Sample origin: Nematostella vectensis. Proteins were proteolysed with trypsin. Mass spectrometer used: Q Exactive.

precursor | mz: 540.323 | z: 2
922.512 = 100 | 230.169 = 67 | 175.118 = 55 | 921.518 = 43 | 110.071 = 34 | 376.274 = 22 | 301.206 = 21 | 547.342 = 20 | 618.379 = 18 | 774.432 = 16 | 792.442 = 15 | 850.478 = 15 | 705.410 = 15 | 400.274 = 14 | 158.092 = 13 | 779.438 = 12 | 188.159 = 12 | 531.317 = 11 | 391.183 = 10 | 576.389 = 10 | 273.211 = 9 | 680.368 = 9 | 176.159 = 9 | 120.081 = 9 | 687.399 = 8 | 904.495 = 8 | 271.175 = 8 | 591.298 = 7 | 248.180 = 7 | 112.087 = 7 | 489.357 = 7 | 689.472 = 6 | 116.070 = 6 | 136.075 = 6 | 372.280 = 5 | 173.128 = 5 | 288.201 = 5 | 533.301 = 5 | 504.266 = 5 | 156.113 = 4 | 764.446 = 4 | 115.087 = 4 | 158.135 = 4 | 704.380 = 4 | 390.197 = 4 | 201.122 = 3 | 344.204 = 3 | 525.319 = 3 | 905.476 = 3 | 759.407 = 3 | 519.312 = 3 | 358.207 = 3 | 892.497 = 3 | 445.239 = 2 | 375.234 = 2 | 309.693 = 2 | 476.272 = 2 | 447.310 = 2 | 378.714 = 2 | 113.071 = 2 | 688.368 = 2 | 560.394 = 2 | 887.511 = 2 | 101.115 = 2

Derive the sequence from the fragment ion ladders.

The precursor is at m/z 540.323, its charge is 2+, and its neutral mass is 1078.631 Da.

Reading from the C-terminal end, the y series starts at water plus a proton (19.018):
y1 175.118: +156.100 = R
y2 288.201: +113.083 = L/I
y3 375.234: +87.033 = S
y5 533.301: +158.067 = tentatively A + S, or G + T, order unknown
y6 680.368: +147.067 = F
y7 779.438: +99.070 = V
Beyond the last y ion, up to the whole peptide (MH+): 300.20 = A with the terminal +229.16

b ions, from the N-terminus, starting at a proton (1.007):
b1 301.206: +300.199 = A with the terminal +229.16
b2 400.274: +99.068 = V
b3 547.342: +147.068 = F
b4 618.379: +71.037 = A
b5 705.410: +87.031 = S
b6 792.442: +87.032 = S
Step from the last b ion to MH+ less water: 269.19 = tentatively L/I + R, order unknown

It matches (tmt)-AVFASSLR, which is 1078.634 Da by calculation. These steps cannot tell L from I.

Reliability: 0.99
Peak identities: imm(R-NH3) (112.087), imm(F) (120.081), y1-NH3 (158.092), y1 (175.118), cleaved tag (230.169), y2-NH3 (271.175), a1 (273.211), y2 (288.201), b1 (301.206), y3-NH3 (358.207), a2 (372.280), y3 (375.234), b2 (400.274), y4-NH3 (445.239), prec-H2O^2 (531.317), y5 (533.301), b3 (547.342), b4 (618.379), y6 (680.368), b5-H2O (687.399), b5 (705.410), a6 (764.446), b6-H2O (774.432), y7 (779.438), b6 (792.442), b7-H2O (887.511)